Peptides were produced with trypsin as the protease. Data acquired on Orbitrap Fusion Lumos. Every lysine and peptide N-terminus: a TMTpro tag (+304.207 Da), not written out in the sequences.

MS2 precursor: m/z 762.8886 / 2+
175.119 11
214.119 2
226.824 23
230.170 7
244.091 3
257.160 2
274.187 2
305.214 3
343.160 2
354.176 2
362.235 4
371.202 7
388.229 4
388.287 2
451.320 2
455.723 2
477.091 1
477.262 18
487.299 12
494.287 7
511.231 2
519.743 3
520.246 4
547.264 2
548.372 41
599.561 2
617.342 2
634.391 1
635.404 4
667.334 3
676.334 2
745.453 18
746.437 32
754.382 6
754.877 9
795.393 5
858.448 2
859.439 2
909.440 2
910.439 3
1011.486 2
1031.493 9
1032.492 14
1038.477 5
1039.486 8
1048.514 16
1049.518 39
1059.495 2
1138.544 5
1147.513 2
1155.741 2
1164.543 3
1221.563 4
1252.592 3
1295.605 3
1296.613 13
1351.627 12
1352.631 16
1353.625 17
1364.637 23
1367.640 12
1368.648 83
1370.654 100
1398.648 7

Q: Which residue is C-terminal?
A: Arginine, R.

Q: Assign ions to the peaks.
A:
  175.119 y(1)
  257.160 y(2)-17
  274.187 y(2)
  305.214 whole tag
  362.235 b(1)
  371.202 y(3)-17
  388.229 y(3)
  477.262 b(2)
  487.299 y(4)
  667.334 b(3)
  754.382 p-17^2
  795.393 b(4)
  858.448 y(7)
  909.440 b(5)
  1031.493 y(8)-17
  1038.477 b(6)
  1048.514 y(8)

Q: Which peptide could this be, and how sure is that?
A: GDW[Trp->Kynurenin]QNEVNVR
Confidence: probable, 90%

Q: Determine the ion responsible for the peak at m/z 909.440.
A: Assignment for m/z 909.440: b(5), i.e. the first 5 residues (GDWQN), charge 1+.